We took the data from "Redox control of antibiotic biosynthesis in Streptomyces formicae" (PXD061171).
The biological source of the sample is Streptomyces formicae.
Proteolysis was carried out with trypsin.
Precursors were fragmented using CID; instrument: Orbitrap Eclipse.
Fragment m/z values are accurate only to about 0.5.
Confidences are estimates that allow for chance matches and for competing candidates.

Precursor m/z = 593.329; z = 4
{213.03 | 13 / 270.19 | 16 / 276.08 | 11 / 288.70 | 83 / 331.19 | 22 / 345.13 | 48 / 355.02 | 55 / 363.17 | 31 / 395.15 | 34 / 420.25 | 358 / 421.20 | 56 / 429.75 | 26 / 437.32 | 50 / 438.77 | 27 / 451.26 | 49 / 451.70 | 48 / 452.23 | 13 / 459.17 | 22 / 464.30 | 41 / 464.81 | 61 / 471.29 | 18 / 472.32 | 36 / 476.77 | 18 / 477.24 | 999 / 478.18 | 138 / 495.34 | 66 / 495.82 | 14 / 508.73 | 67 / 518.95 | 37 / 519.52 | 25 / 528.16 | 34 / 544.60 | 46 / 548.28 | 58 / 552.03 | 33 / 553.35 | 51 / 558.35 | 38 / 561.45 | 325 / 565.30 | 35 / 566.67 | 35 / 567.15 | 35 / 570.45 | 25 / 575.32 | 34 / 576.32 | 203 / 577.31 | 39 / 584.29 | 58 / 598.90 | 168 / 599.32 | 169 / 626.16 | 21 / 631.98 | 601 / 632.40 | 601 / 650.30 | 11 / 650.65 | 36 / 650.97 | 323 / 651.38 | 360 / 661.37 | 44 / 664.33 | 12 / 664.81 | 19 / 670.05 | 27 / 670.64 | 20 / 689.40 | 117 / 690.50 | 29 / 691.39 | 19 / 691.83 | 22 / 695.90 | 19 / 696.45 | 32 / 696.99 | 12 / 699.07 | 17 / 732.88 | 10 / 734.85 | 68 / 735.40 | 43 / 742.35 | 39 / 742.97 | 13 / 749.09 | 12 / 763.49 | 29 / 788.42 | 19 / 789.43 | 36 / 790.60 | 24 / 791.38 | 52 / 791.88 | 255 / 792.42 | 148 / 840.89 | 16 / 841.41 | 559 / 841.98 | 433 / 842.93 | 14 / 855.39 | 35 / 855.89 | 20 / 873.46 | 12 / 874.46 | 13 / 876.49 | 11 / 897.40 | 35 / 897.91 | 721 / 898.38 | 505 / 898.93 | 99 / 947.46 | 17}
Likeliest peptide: (tmtpro)-DAGIQLSEIDHVVLVGGSTR (very high)
Mods: a TMTpro tag on the N-terminus
Formula: C96[13C]7H173N27[15N]2O34
Calculated monoisotopic mass: 2369.2875 Da
Intensity explained: 44%
Protein match: Chaperone protein DnaK (dnaK, A0ABY3WCL9)
Observed mass: 2369.287 Da
Residues whose order the peaks leave open: A2-G3, S7-I9, D10-H11, S18-R20
Ion assignments: [(363.17, "y_3"), (477.24, "y_5"), (576.32, "y_6"), (288.70, "y_6^2"), (689.40, "y_7"), (570.45, "y_11^2"), (734.85, "y_14^2"), (651.38, "y_19^3"), (548.28, "b_3"), (661.37, "b_4"), (789.43, "b_5"), (742.35, "b_11^2"), (792.42, "b_12^2"), (841.41, "b_13^2"), (897.91, "b_14^2"), (558.35, "y_6-H2O"), (420.25, "y_4 or b_1"), (478.18, "y_5 M+1"), (577.31, "y_6 M+1"), (690.50, "y_7 M+1"), (790.60, "b_5 M+1")]